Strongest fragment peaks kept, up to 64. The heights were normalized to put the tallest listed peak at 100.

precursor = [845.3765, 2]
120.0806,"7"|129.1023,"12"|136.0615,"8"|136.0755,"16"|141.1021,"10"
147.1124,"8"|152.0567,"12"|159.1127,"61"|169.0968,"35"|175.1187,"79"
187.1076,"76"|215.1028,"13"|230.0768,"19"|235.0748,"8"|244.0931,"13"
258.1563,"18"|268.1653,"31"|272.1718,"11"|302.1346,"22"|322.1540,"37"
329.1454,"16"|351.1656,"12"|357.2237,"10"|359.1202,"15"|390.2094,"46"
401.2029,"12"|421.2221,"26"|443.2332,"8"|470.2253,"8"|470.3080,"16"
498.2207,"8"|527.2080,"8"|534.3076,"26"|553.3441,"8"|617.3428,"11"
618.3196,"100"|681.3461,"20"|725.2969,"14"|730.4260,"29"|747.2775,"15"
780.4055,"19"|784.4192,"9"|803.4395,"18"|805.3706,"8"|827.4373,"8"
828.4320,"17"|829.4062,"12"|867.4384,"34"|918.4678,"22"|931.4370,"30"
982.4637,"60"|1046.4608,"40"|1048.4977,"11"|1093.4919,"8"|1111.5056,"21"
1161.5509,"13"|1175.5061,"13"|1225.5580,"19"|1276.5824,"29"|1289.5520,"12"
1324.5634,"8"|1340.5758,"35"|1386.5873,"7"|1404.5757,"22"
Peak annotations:
m/z 175.1187: y1 +R
m/z 322.1540: y2 +M(ox)
m/z 421.2221: y3 +V
m/z 534.3076: y4 +L
m/z 681.3461: y5 +M(ox)
m/z 931.4370: y7 +SY
m/z 1046.4608: y8 +D
m/z 1175.5061: y9 +E
m/z 1289.5520: y10 +N
m/z 1404.5757: y11 +D
m/z 187.1076: b2 +VS
m/z 401.2029: b4 +VD
m/z 258.1563: y2-CH4SO
m/z 357.2237: y3-CH4SO
m/z 470.3080: y4-CH4SO
m/z 617.3428: y5-CH4SO
m/z 780.4055: y6-CH4SO
m/z 867.4384: y7-CH4SO
m/z 982.4637: y8-CH4SO
m/z 1111.5056: y9-CH4SO
m/z 1225.5580: y10-CH4SO
m/z 1340.5758: y11-CH4SO
m/z 169.0968: b2-H2O
m/z 268.1653: b3-H2O
m/z 498.2207: b5-NH3
m/z 159.1127: a2
m/z 215.1028: internal VD
m/z 230.0768: internal DN
m/z 244.0931: internal NE
m/z 302.1346: internal SVD
m/z 329.1454: internal VDN
m/z 359.1202: internal DNE
m/z 136.0755: imm Y
Best hit: VSVDNEDSYM(ox)LVM(ox)R (confidence 0.99)
PTMs: oxidation on M10 and oxidation on M13
Elemental formula: C69H112N18O27S2
Calculated monoisotopic mass: 1688.7386 Da
Explained intensity: 64%
Cleavages seen: 11 of 13
Source protein: Phosphatidylinositol 5-phosphate 4-kinase type-2 gamma (PIP4K2C, Q8TBX8)
Organism: Homo sapiens
Precursor neutral mass: 1688.738 Da
Residues whose order the peaks leave open: V1-S2, S8-Y9

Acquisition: The sample under study is from Homo sapiens. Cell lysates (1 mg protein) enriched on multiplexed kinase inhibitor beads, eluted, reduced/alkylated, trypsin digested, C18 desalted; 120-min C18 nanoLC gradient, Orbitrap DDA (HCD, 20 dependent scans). Conditions of this sample: strain: MOLM-14; material: cells; genotype: NRAS G12C; extract: multiplexed kinase inhibitor bead enrichment. Proteins were cut into peptides with trypsin. Fragmentation by HCD; spectra measured on Q Exactive HF.